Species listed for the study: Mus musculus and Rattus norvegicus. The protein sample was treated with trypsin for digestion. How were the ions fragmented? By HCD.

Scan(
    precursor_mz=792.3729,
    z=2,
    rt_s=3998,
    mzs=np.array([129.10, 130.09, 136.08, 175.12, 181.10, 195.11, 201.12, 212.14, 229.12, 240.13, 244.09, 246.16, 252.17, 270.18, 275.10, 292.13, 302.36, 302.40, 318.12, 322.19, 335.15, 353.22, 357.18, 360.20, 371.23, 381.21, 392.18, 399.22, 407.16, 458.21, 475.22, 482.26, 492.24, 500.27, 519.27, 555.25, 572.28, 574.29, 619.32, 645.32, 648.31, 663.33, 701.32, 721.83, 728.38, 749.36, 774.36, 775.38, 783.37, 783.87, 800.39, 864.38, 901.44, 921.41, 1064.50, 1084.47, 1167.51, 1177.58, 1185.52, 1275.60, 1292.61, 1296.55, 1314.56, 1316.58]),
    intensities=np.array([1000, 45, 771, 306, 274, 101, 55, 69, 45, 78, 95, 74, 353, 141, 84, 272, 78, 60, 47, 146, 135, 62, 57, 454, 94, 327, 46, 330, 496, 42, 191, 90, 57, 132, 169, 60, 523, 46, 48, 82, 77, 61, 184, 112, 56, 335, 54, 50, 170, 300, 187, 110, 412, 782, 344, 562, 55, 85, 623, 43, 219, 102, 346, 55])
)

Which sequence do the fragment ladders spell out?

The precursor at m/z 792.3729 with charge 2+ has a neutral mass of 1582.731 Da.

Reading from the C-terminal end, the y series starts at water plus a proton (19.018):
y1 175.12: +156.10 = R
y2 335.15: +160.03 = C(+57.02)
y4 519.27: +184.12 = a gap that could be A + L/I
y5 648.31: +129.04 = E
y6 749.36: +101.05 = T
y7 864.38: +115.02 = D
y8 921.41: +57.03 = G
y9 1084.47: +163.06 = Y
y10 1185.52: +101.05 = T
y11 1314.56: +129.04 = E
What remains between the final y ion and the whole peptide (MH+)? 269.18 = a gap that could be L/I + R

b ladder, read from the N-terminal end, beginning with a proton (1.007):
b2 270.18: +269.17 = a gap that could be L/I + R
b3 399.22: +129.04 = E
b4 500.27: +101.05 = T
b5 663.33: +163.06 = Y

These singly charged ions give only part of the sequence: [269.17]ETYGDTE[184.12]C[Carbamidomethyl]R.

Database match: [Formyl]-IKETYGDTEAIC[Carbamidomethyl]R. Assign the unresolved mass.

[Formyl]-IK accounts for the 269.17 gap (calc. 269.174).
AI accounts for the 184.12 gap (calc. 184.121).
The peptide's calculated mass is 1582.730 Da.

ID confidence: probable, 85%
Interpreted peaks:
immonium Y 136.08
y1 175.12
b2-H2O 252.17
b2 270.18
y2-NH3 318.12
y2 335.15
a3 371.23
b3-H2O 381.21
b3 399.22
b4-H2O 482.26
b4 500.27
y4 519.27
b5-H2O 645.32
y5 648.31
b5 663.33
y12²⁺ 721.83
y6 749.36
p-H2O²⁺ 783.37
p-H2O²⁺ isotope 783.87
y7 864.38
y8 921.41
y9 1084.47
y10-H2O 1167.51
y10 1185.52
y11-H2O 1296.55
y11 1314.56